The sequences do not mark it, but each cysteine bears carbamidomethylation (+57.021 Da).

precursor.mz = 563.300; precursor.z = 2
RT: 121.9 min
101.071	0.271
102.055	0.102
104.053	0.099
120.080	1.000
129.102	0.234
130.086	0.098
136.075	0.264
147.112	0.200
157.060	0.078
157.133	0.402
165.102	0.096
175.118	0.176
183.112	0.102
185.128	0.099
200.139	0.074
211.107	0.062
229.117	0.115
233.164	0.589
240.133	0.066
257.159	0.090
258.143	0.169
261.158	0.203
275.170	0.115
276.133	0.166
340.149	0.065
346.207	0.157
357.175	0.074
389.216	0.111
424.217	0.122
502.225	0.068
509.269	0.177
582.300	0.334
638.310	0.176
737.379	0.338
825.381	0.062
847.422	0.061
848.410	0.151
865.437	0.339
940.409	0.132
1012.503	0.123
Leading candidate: IFQVEYAQK, very high, 99%
Mods: none
Molecular formula: C53H80N12O15
Theoretical neutral mass: 1124.5866 Da
Explained intensity: 75%
Organism: Brugia malayi
Order taken from the database: none
Labelled peaks:
101.071	0.271 <Imm-Q>
102.055	0.102 <Imm-E>
104.053	0.099 <?>
120.080	1.000 <Imm-F>
129.102	0.234 <y1-H2O>
130.086	0.098 <y1-NH3>
136.075	0.264 <Imm-Y>
147.112	0.200 <y1>
157.060	0.078 <?>
157.133	0.402 <?>
165.102	0.096 <?>
175.118	0.176 <?>
183.112	0.102 <?>
185.128	0.099 <?>
200.139	0.074 <?>
211.107	0.062 <VE-H2O internal>
229.117	0.115 <VE internal>
233.164	0.589 <a2>
240.133	0.066 <?>
257.159	0.090 <y2-H2O>
258.143	0.169 <y2-NH3>
261.158	0.203 <b2>
275.170	0.115 <y2>
276.133	0.166 <FQ internal>
340.149	0.065 <?>
346.207	0.157 <y3>
357.175	0.074 <QVE internal>
389.216	0.111 <b3>
424.217	0.122 <y7-H2O 2+>
502.225	0.068 <?>
509.269	0.177 <y4>
582.300	0.334 <?>
638.310	0.176 <y5>
737.379	0.338 <y6>
825.381	0.062 <?>
847.422	0.061 <y7-H2O>
848.410	0.151 <y7-NH3>
865.437	0.339 <y7>
940.409	0.132 <?>
1012.503	0.123 <y8>

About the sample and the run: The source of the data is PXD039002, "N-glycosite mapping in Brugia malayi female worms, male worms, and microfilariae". The origin of the sample is Brugia malayi. Sample details: material: whole worms; time: adult male; treatment: PNGase F deglycosylation in 18O water; extract: total tryptic peptides (no enrichment). Proteins were subjected to digestion with trypsin. The instrument was Q Exactive.